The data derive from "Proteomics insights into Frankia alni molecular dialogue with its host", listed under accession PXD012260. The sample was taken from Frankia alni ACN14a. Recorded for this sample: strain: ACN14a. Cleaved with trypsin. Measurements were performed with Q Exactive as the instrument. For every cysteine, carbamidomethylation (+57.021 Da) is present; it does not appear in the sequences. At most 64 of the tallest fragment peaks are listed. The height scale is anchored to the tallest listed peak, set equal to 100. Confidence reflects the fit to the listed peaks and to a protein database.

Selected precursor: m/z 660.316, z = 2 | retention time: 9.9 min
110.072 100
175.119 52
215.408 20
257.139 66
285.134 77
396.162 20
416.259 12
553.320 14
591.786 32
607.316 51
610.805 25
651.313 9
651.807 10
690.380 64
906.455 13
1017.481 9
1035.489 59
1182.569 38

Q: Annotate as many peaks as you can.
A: 110.072 = Imm-H, 175.119 = y1, 257.139 = a2, 285.134 = b2, 396.162 = b3-H2O, 416.259 = y3, 553.320 = y4, 591.786 = y9^2+, 651.313 = parent-H2O^2+, 651.807 = parent-NH3^2+, 690.380 = y5, 906.455 = y7, 1017.481 = y8-H2O, 1035.489 = y8, 1182.569 = y9

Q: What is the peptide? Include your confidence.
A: HFETDHHQIR (99%)

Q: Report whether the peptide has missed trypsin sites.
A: None.

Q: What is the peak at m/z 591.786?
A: Ion: y9^2+. m/z: 591.786. Corresponds to the last 9 residues (FETDHHQIR), charge 2+.

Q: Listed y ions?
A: y1, y3, y4, y5, y7, y8 and y9.

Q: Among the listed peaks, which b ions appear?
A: b2.